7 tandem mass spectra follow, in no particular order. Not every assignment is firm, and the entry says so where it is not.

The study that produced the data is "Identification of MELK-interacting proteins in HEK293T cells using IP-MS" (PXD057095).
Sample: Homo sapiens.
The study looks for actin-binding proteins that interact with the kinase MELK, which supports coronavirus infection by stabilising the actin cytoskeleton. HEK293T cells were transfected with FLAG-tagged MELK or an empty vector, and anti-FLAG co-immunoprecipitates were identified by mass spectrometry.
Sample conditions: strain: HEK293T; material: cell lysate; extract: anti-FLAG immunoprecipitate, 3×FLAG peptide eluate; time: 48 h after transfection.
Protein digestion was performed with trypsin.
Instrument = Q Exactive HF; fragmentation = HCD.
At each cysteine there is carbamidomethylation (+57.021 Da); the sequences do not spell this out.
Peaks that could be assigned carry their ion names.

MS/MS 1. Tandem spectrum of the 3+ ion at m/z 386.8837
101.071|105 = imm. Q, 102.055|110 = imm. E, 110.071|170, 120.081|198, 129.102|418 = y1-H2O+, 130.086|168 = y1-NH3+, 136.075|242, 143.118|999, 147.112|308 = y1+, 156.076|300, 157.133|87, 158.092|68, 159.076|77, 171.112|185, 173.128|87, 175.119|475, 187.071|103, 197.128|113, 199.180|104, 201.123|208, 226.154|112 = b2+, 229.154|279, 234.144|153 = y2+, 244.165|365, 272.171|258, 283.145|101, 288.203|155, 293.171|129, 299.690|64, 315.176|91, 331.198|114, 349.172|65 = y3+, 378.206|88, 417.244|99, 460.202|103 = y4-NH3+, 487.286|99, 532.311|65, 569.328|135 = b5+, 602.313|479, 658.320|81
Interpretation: KPITEIQDSK
Est. probability: 90%
Other candidates: nothing close
PTMs: none
Formula: C50H87N13O18
Theoretical neutral mass: 1157.6292 Da
Share of listed intensity explained: 22%
Protein match: Nuclear valosin-containing protein-like (NVL, O15381)
Neutral mass: 1157.629 Da

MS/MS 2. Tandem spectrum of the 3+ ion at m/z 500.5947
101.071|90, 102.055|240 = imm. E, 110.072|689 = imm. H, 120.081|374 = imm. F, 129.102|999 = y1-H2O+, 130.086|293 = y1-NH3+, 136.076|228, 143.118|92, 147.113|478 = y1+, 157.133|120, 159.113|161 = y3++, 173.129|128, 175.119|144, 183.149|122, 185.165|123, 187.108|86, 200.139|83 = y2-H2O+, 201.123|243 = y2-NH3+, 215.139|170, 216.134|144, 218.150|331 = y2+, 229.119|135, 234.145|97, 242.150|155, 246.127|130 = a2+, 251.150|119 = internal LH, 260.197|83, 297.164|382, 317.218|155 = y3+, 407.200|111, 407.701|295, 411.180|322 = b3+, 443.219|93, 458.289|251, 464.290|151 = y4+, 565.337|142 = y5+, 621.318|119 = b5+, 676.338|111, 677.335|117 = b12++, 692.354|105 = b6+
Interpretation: CLHPLANETFVAK
Est. probability: 99%
Other candidates: nothing close
PTMs: only the fixed ones
Formula: C67H106N18O19S
Theoretical neutral mass: 1498.7602 Da
Share of listed intensity explained: 62%
Protein match: Four and a half LIM domains protein 1 (FHL1, Q13642)
Neutral mass: 1498.762 Da

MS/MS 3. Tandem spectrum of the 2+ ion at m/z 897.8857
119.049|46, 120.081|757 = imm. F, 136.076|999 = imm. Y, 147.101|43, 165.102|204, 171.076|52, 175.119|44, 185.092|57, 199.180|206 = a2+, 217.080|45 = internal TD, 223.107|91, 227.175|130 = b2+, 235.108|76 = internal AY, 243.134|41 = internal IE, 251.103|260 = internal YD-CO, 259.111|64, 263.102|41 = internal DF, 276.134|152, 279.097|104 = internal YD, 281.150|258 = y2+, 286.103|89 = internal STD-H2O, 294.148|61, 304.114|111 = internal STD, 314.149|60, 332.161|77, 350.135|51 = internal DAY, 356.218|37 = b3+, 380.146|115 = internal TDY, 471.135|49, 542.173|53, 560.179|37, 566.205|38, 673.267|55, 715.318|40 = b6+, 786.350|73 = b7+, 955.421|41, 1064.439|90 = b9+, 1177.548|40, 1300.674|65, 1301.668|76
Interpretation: IIEEDDAYDFSTDYV
Est. probability: 90%
Other candidates: nothing close
PTMs: none
Formula: C80H111N15O32
Theoretical neutral mass: 1793.7520 Da
Share of listed intensity explained: 71%
Protein match: Guanine nucleotide-binding protein-like 3 (GNL3, Q9BVP2)
Neutral mass: 1793.757 Da

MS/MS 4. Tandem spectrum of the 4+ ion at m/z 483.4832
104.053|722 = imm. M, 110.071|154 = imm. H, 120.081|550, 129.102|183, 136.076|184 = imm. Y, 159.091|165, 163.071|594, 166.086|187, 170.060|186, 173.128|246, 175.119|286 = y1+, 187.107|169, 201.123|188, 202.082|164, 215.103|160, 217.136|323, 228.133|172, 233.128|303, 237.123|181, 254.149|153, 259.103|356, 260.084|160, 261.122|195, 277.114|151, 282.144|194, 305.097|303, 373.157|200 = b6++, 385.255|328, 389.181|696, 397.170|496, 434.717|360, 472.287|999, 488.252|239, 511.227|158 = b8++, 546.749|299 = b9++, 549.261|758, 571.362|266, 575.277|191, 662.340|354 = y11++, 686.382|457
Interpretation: HEM[Oxidation]PPHIYAITDTAYR
Est. probability: 90%
Other candidates: nothing close
PTMs: oxidation on M3
Formula: C86H127N23O26S
Theoretical neutral mass: 1929.9043 Da
Share of listed intensity explained: 19%
Protein match: Myosin-9 (MYH9, P35579)
Neutral mass: 1929.904 Da

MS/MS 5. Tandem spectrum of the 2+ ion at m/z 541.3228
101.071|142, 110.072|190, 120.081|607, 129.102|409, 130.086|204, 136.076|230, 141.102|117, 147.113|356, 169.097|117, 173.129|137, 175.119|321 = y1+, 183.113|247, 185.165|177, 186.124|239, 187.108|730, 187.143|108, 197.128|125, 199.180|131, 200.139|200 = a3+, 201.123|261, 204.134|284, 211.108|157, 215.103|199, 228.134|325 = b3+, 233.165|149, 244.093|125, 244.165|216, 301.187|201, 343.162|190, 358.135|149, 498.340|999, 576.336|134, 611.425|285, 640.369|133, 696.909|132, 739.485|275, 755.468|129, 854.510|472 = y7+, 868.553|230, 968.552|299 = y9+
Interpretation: LGGAEPRLLR
Est. probability: 35%
Other candidates: IPREAGRPGK via the M+1 peak (15%)
Neutral mass: 1080.631 Da

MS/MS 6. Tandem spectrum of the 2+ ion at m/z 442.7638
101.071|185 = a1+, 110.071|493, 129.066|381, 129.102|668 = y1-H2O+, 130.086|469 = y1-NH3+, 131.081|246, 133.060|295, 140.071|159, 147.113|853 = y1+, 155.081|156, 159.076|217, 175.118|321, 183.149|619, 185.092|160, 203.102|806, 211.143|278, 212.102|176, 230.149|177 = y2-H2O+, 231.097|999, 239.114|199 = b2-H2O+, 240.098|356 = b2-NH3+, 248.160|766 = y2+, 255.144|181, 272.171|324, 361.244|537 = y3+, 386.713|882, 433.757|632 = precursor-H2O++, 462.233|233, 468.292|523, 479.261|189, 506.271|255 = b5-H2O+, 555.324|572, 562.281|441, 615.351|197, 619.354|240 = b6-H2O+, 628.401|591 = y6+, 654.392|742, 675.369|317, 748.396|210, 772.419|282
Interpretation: QQGPILTK
Est. probability: 99%
Other candidates: nothing close
PTMs: none
Formula: C39H69N11O12
Theoretical neutral mass: 883.5127 Da
Share of listed intensity explained: 36%
Protein match: Isoform 4 of Interleukin enhancer-binding factor 3 (ILF3, Q12906-4)
Neutral mass: 883.513 Da

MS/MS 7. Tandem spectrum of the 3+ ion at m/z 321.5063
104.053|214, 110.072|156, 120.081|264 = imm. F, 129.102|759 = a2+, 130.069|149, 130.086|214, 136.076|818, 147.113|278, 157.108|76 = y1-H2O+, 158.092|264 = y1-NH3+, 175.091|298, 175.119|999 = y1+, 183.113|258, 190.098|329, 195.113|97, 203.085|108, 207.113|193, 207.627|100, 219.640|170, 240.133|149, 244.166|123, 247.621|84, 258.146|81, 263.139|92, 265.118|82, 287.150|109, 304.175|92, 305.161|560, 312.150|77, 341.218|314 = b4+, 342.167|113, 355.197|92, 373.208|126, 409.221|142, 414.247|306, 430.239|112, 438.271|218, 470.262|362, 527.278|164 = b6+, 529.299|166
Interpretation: GVALADFNR
Est. probability: 55%
Other candidates: nothing close
Neutral mass: 961.497 Da